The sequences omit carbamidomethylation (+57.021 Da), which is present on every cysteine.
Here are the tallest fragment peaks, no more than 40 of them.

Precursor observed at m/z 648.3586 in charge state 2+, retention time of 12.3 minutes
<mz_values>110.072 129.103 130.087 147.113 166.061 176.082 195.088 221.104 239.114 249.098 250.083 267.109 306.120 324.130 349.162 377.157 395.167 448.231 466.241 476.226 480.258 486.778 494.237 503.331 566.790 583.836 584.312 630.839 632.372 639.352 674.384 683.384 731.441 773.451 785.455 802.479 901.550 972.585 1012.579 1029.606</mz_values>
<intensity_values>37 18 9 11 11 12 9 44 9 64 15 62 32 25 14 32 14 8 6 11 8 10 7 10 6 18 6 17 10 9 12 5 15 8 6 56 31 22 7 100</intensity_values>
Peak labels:
mz,ion
147.113,y1 +K
503.331,y4 +RVT
632.372,y5 +E
731.441,y6 +V
802.479,y7 +A
901.550,y8 +V
972.585,y9 +A
1029.606,y10 +G
583.836,y11++ +H
267.109,b2 +EH
324.130,b3 +G
395.167,b4 +A
494.237,b5 +V
129.103,y1-H2O
130.087,y1-NH3
785.455,y7-NH3
1012.579,y10-NH3
249.098,b2-H2O
306.120,b3-H2O
377.157,b4-H2O
476.226,b5-H2O
466.241,b9-H2O++
566.790,b11-NH3++
239.114,a2
639.352,precursor-H2O++
195.088,HG internal
110.072,immonium H
First choice: EHGAVAVERVTK (prob. 99%)
Mods: none | Molecular formula: C55H94N18O18 | Intensity explained: 79% | Protein: NSFL1 cofactor p47 (Nsfl1c, Q9CZ44) | Position in protein: 128-139 | Protein's organism: Mus musculus | Order taken from the database: R9-T11

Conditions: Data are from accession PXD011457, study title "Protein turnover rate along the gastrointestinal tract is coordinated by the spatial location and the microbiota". Sample from Mus musculus. Recorded for this sample: fraction: SAX fraction pH 11. Cleavage enzyme: trypsin. Note that fragmentation was by HCD.